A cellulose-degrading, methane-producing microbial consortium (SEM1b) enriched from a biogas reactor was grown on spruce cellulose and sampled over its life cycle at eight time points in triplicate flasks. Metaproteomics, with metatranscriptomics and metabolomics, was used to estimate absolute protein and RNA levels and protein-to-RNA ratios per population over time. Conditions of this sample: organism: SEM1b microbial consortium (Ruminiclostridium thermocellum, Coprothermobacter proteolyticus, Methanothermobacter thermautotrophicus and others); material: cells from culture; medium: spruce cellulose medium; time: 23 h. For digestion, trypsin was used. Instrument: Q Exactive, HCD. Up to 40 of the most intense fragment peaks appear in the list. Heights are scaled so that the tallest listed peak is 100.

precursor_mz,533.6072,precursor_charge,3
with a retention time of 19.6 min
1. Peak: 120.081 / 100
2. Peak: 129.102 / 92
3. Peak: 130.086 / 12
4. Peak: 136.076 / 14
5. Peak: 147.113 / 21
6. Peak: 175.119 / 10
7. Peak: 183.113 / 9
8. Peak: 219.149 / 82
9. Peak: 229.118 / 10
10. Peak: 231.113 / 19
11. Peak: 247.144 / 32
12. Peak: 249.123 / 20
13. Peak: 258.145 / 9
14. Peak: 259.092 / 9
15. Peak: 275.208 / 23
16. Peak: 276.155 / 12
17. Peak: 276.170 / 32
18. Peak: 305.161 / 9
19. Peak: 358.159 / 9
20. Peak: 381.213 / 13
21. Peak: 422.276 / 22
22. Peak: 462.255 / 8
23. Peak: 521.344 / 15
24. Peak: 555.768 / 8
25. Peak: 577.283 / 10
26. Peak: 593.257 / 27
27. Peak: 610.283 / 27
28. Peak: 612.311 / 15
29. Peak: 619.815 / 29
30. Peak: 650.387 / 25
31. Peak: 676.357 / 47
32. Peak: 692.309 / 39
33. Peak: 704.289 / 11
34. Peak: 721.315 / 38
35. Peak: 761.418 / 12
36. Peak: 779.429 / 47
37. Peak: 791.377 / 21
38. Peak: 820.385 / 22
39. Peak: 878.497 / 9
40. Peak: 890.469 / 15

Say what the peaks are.
y1	147.113
y2	275.208
y3	422.276
y4	521.344
y5	650.387
y6	779.429
y7	878.497
b5	593.257
b6	721.315
b7	820.385
y1-H2O	129.102
y1-NH3	130.086
y6-H2O	761.418
y6-H2O 2+	381.213
b6-NH3	704.289
internal VF-CO	219.149
internal VE	229.118
internal VF	247.144
internal EE	259.092
internal FK	276.170
internal VEE	358.159
immonium F	120.081
immonium Y	136.076

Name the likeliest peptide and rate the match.
KYEGDQVEEVFKK
Probability correct: 99%

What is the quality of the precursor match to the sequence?
The m/z calculates to 533.6069, so the error is +0.6 ppm.

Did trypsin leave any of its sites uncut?
The enzyme failed to cut after K1 and K12, giving a count of 2.

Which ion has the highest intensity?
m/z: 120.081 | Ion: immonium F | Description: the immonium ion of phenylalanine

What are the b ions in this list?
b5, b6 and b7.